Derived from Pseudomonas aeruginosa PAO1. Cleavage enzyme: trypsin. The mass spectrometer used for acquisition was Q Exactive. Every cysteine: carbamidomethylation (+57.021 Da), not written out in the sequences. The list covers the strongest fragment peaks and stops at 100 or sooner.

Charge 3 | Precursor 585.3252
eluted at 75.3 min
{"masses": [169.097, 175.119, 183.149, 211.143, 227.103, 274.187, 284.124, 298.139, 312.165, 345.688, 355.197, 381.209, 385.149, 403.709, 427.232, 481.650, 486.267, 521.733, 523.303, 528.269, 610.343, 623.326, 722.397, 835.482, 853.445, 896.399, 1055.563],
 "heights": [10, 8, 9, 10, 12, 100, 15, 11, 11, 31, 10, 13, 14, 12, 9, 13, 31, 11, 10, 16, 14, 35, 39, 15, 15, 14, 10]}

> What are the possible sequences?
APEKPADPIIVHPDVR
Assignment confidence: high, 99%
Other possibilities: -

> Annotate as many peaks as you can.
169.097 b2 | 175.119 y1 | 183.149 int. PI-CO | 211.143 int. PI | 227.103 int. PE | 274.187 y2 | 284.124 int. PAD | 298.139 b3 | 312.165 y5++ | 355.197 int. PEK | 403.709 b8++ | 486.267 y4 | 623.326 y5 | 722.397 y6 | 835.482 y7

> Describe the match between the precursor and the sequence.
Calculated m/z 585.3247 implies an error of +0.9 ppm.

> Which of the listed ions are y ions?
y1, y2, y4, y5, y6 and y7.